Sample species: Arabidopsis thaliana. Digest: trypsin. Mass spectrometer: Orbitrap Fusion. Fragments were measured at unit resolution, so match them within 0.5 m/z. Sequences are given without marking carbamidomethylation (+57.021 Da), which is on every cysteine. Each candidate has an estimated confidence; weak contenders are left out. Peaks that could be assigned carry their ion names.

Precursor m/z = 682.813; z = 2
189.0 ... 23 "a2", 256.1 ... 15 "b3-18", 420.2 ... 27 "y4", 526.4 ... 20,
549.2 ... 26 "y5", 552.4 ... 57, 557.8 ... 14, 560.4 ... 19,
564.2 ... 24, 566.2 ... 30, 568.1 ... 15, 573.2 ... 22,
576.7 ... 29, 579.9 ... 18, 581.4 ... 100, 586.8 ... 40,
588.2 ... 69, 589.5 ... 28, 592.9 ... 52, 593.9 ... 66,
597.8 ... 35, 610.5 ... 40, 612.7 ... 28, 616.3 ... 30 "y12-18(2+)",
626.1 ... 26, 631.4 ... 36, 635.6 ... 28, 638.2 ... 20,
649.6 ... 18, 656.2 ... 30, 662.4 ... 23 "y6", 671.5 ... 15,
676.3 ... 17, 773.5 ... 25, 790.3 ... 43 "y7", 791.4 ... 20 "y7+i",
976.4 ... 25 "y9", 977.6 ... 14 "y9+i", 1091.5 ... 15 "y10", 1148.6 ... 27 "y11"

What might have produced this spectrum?
DTGDSVQIESEGK [0.99]

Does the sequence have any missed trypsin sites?
Missed cleavages: none.

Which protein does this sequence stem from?
Protein IQ-DOMAIN 28 (IQD28, Q8GZ87), residues 460 to 472 (shared; other genes: 2).